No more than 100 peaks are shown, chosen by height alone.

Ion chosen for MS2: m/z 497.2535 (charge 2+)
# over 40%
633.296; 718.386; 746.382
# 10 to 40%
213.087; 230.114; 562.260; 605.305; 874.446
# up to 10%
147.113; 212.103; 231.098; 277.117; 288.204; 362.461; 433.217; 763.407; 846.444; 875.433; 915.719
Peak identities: 230.114 y2-H2O, 231.098 y2-NH3, 277.117 internal FE, 433.217 b3, 562.260 b4, 605.305 a5, 633.296 b5, 718.386 a6, 746.382 b6, 846.444 a7, 874.446 b7
First choice: RFEEALQT
Conf.: very strong, 99%
Elemental formula: C43H68N12O15
Error: -0.3 ppm
Share of listed intensity explained: 85%
Bond coverage: 5 of 7
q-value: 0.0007
Protein: Unconventional myosin-Id (MYO1D, O94832)
Residues: 771-778
Observed mass: 992.492 Da
Termini: one end was not made by the enzyme

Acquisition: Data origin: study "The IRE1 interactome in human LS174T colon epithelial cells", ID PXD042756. The sample derives from Homo sapiens. Sample conditions: strain: LS174T; material: colon epithelial cell line. For digestion, trypsin was used. Instrument: Q Exactive. Peaks come from MaxQuant's processed lists, in which most multiply charged fragments are given as 1+.